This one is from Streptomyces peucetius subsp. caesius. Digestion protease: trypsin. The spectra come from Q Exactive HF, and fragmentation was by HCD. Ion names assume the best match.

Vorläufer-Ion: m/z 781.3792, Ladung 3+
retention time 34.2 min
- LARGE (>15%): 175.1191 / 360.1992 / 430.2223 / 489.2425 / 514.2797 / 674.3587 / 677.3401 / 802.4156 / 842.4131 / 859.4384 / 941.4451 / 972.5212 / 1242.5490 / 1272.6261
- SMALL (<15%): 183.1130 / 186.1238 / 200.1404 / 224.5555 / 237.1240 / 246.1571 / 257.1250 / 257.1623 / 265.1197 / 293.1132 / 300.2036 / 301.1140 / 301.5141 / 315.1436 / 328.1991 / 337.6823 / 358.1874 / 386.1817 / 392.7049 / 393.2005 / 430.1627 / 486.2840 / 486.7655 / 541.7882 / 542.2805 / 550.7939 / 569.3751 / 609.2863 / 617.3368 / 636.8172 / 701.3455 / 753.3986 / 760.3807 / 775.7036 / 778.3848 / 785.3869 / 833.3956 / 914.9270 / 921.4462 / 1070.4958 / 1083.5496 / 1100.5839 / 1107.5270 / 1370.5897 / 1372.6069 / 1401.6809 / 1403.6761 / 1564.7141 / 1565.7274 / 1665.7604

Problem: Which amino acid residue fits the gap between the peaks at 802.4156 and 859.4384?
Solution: The observed gap, 57.0228, agrees with the residue mass of glycine (G), 57.0215.

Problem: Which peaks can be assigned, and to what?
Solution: 175.1191 [y1], 183.1130 [b2-NH3], 186.1238 [GK internal], 200.1404 [b2], 237.1240 [YT-CO internal], 246.1571 [y2], 257.1623 [b3], 265.1197 [YT internal], 293.1132 [YE internal], 300.2036 [a4], 301.1140 [GDQ internal], 315.1436 [GAW internal], 328.1991 [b4], 337.6823 [y6^2+], 360.1992 [y3], 386.1817 [AGAW internal], 392.7049 [y7-H2O^2+], 393.2005 [y7-NH3^2+], 430.2223 [y8^2+], 486.2840 [a5], 486.7655 [y9^2+], 489.2425 [y4], 514.2797 [b5], 541.7882 [y10-H2O^2+], 542.2805 [y10-NH3^2+], 550.7939 [y10^2+], 617.3368 [y5], 636.8172 [y12^2+], 674.3587 [y6], 677.3401 [b6], 701.3455 [y13^2+], 760.3807 [b7-H2O], 775.7036 [p-NH3^3+], 778.3848 [b7], 785.3869 [y7-NH3], 802.4156 [y7], 833.3956 [y15^2+], 842.4131 [y8-NH3], 859.4384 [y8], 914.9270 [y16^2+], 941.4451 [b8], 972.5212 [y9], 1070.4958 [b9], 1083.5496 [y10-NH3], 1100.5839 [y10], 1107.5270 [y20^2+], 1242.5490 [b11], 1272.6261 [y12], 1370.5897 [b12], 1401.6809 [y13]

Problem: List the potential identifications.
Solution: KAGAWYTYEGDQLGQGKENAR
Conf.: 0.99
Next best: none close

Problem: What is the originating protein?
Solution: Protein RecA (recA, A0ABY6IDK2), residues 286 to 306.

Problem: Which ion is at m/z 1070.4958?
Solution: The peak at m/z 1070.4958 comes from b9, that is, the first 9 residues (KAGAWYTYE), charge 1+.